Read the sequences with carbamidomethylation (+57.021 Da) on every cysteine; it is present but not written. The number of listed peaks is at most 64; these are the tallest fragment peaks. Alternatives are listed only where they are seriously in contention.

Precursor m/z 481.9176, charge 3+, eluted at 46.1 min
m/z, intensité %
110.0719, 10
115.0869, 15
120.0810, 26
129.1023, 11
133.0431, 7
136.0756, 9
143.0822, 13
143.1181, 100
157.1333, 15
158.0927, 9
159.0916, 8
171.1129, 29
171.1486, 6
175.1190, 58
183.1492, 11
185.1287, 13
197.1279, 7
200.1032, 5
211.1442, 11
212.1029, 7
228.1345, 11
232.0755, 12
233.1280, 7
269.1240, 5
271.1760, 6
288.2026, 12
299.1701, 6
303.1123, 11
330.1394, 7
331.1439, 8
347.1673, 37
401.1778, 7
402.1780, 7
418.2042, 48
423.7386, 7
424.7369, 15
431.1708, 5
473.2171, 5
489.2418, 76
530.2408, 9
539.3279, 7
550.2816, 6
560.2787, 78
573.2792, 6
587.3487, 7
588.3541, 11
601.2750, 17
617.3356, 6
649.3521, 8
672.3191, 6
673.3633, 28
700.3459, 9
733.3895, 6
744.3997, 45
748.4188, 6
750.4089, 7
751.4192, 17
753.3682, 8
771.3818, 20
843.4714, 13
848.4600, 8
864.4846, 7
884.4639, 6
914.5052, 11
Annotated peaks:
115.09 internal AA-CO
133.04 imm. C(cam)
143.08 internal AA
143.12 a(2)
157.13 internal AL-CO
158.09 y(1)-NH3
171.11 b(2)
175.12 y(1)
185.13 internal AL
200.10 internal GAA
228.13 b(3)
232.08 internal AC
271.18 a(4)
299.17 b(4)
303.11 internal AAC
330.14 y(3)-NH3
331.14 internal CAV
347.17 y(3)
401.18 y(4)-NH3
402.18 internal ACAV
418.20 y(4)
489.24 y(5)
530.24 b(6)
560.28 y(6)
573.28 a(7)
601.28 b(7)
673.36 y(7)
700.35 b(8)
744.40 y(8)
753.37 b(9)-H2O
771.38 b(9)
843.47 y(9)
884.46 b(10)
914.51 y(10)
Best candidate: GIGAACAVALAAAGDR
Confidence: 0.99
Precursor mass error: +0.7 ppm; Cleavages seen: 12 of 15; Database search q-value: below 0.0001; Neutral mass: 1442.731 Da; Order not fixed by the main ion series: G1-I2, A5-C6, G14-D15

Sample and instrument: The sample originates from Frankia alni ACN14a. Proteomic profiling of the nitrogen-fixing actinobacterium Frankia alni ACN14a to define proteins involved in its molecular dialogue with its actinorhizal plant host. Sample conditions: strain: ACN14a. The protease used was trypsin. The measurements were made on Q Exactive.